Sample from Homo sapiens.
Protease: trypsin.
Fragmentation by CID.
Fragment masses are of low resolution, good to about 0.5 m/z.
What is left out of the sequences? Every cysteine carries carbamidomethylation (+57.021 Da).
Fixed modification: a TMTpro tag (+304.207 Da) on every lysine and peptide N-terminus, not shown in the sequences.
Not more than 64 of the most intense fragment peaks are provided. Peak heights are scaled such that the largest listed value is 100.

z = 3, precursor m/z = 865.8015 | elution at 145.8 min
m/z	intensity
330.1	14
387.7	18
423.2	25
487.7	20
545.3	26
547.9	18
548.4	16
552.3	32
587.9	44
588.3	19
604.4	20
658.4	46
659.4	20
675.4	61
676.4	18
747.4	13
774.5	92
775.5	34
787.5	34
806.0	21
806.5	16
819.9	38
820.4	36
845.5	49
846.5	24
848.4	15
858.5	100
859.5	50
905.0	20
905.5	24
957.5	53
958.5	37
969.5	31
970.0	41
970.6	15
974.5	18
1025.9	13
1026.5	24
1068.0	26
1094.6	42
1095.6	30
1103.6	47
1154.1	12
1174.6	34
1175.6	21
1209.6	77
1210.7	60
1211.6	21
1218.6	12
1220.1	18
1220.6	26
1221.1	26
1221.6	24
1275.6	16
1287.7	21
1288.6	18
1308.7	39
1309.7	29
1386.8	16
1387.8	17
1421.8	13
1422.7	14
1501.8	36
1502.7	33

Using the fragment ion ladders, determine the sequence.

The precursor ion (m/z 865.8015, charge 3+) has a neutral mass of 2594.383 Da.

y ladder as read from the C-terminus, with water plus a proton (19.018) as the base:
y(n) 545.3: +526.3 = a gap, not read here
y(n) 658.4: +113.1 = L/I
y(n) 787.5: +129.1 = E
y(n) 858.5: +71.0 = A
y(n) 957.5: +99.0 = V
y(n) 1094.6: +137.1 = H
y(n) 1209.6: +115.0 = D
y(n) 1308.7: +99.1 = V
y(n) 1421.8: +113.1 = L/I
From the last y ion to the whole peptide (MH+): 1173.6 = a gap, not read here

b-ion ladder, read starting at the N-terminus, from a single proton (1.007):
b(n) 604.4: +603.4 = maybe L/I + W, after taking off the terminal +304.21; order not shown
b(n) 675.4: +71.0 = A
b(n) 774.5: +99.1 = V
b(n) 845.5: +71.0 = A
b(n) 974.5: +129.0 = E
b(n) 1103.6: +129.1 = E
b(n) 1174.6: +71.0 = A
b(n) 1287.7: +113.1 = L/I
b(n) 1386.8: +99.1 = V
b(n) 1501.8: +115.0 = D

Reading, N- to C-terminus: [603.4]AVAEEALVDHVAEL[526.3] (unresolved stretches are given as masses). Each L may be isoleucine.

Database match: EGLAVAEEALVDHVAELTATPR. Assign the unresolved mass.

603.4 = (tmtpro)-EGL (calculated 603.355)
526.3 = TATPR (calculated 526.286)
The peptide's calculated mass is 2594.388 Da.

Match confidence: firm
Peaks accounted for:
mz,ion
387.7,b5++
423.2,b6++
545.3,y5+
547.9,y10++
604.4,b3+
658.4,y6+
659.4,y6+ 13C
675.4,b4+
676.4,b4+ 13C
774.5,b5+
775.5,b5+ 13C
787.5,y7+
819.9,b13++
845.5,b6+
846.5,b6+ 13C
858.5,y8+
859.5,y8+ 13C
905.5,b15++
957.5,y9+
958.5,y9+ 13C
970.0,b16++
974.5,b7+
1026.5,b17++
1094.6,y10+
1095.6,y10+ 13C
1103.6,b8+
1174.6,b9+
1175.6,b9+ 13C
1209.6,y11+
1210.7,y11+ 13C
1287.7,b10+
1288.6,b10+ 13C
1308.7,y12+
1309.7,y12+ 13C
1386.8,b11+
1387.8,b11+ 13C
1421.8,y13+
1422.7,y13+ 13C
1501.8,b12+
1502.7,b12+ 13C